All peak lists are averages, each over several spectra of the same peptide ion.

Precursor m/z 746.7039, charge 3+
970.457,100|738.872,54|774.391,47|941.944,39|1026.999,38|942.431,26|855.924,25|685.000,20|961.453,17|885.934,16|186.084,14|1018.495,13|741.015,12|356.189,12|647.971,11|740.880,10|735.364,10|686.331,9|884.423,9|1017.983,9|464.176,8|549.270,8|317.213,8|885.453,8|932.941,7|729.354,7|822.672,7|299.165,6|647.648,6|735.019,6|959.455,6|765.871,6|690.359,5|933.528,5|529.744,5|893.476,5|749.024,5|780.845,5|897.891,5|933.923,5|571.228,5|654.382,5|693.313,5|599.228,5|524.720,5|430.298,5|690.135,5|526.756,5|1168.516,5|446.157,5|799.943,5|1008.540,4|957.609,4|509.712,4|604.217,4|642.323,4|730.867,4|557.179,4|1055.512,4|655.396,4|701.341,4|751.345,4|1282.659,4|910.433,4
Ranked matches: {"GQIGN[+0.9840]GYAPVLDC[+57.0215]HTSHIAVK": "very high"}
Modified residues: deamidation on N5 and carbamidomethylation on C13
Chemical formula: C97H152N28O31S
Calculated monoisotopic mass: 2237.0899 Da
Bonds covered: 12 of 20
From protein: Elongation factor 1-alpha (EF1A, Q41803)
Protein positions: 339-359
Order taken from the database: G1-Q2, V10-D12, C13-T15, S16-H17, A19-K21
Fragment assignments:
mz,ion
970.457,y18(2+)
738.872,y13(2+)
774.391,y14(2+)
941.944,y17(2+)
1026.999,y19(2+)
942.431,y17(2+) M+1
855.924,y15(2+)
685.000,y19(3+)
186.084,b2
1018.495,y19-NH3(2+)
741.015,precursor-NH3(3+)
356.189,b4
884.423,y16(2+)
1017.983,y19-H2O(2+)
317.213,y3
932.941,y17-H2O(2+)
299.165,b3
765.871,y14-NH3(2+)
690.359,y12(2+)
654.382,y6
430.298,y4
526.756,y9(2+)
655.396,y6 M+1

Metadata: Biological source: Zea mays. Ions fragmented via CID.